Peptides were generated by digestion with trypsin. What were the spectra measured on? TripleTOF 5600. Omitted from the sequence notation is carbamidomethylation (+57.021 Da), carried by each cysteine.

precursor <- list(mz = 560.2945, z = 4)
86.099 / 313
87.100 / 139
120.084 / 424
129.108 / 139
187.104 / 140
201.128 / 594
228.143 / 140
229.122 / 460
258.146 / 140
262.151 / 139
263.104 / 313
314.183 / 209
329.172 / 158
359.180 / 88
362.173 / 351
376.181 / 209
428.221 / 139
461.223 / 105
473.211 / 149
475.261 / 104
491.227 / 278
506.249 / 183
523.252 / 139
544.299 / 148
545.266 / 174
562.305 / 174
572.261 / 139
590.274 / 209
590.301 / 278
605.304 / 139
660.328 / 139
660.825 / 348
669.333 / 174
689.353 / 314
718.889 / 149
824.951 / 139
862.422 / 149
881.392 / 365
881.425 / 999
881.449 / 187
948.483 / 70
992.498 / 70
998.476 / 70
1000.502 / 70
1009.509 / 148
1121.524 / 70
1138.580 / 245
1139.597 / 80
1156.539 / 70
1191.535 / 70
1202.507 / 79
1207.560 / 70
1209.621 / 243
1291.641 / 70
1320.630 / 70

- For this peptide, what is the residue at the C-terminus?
  K, that is, lysine.

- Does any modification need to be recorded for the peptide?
  No reportable modification.

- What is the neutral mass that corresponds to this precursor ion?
  2237.149 Da [(m/z − 1.00728) × 4].

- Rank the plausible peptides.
  DLFDVVIVQAEKPNFFNDK - 0.99

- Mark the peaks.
  y7+ (881.425) | a2+ (201.128) | b2+ (229.122) | imm(F) (120.084) | FDV internal (362.173) | y11-NH3++ (660.825) | b6+ (689.353) | imm(L/I) (86.099) | FD internal (263.104) | y9+ (1138.580) | b3+ (376.181) | b5+ (590.274) | y11++ (669.333) | b13-H2O++ (718.889) | b4-H2O+ (473.211) | y8+ (1009.509) | EK internal (258.146) | y4+ (523.252) | b5-H2O+ (572.261) | y10++ (605.304) | y11-H2O++ (660.328) | y14++ (824.951) | LFDV internal (475.261) | y8-NH3+ (992.498) | y9-NH3+ (1121.524) | y11-NH3+ (1320.630)

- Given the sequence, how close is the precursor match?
  The theoretical m/z is 560.2915, which gives an error of +5.4 ppm.

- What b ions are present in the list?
  b2, b3, b5 and b6.